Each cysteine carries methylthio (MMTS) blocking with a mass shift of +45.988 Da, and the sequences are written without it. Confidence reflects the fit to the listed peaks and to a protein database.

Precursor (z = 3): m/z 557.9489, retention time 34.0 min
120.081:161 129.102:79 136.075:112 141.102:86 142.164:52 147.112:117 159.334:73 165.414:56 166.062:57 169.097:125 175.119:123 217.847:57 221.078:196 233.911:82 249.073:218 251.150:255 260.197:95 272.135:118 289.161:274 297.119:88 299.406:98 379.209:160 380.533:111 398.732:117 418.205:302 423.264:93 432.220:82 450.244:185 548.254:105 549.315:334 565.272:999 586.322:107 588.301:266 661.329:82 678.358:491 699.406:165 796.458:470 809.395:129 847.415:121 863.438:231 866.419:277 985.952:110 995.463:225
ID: IHQAVQEGMIFENR, 0.99
PTMs: none
Molecular formula: C72H114N22O22S
Monoisotopic mass: 1670.8199 Da
Precursor mass error: +3.0 ppm
Organism: Diaphorina citri
Identified fragments: {"175.12": "y1", "289.16": "y2", "418.21": "y3", "565.27": "y4", "678.36": "y5", "809.40": "y6", "866.42": "y7", "995.46": "y8", "251.15": "b2", "379.21": "b3", "450.24": "b4", "549.32": "b5", "863.44": "b8", "432.22": "b8^2+", "272.14": "y2-NH3", "661.33": "y5-NH3", "120.08": "immonium F"}

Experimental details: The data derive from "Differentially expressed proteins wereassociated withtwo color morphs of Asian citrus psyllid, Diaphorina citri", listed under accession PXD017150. The material is from Diaphorina citri. Enzyme used for proteolysis: trypsin. Instrument | Q Exactive.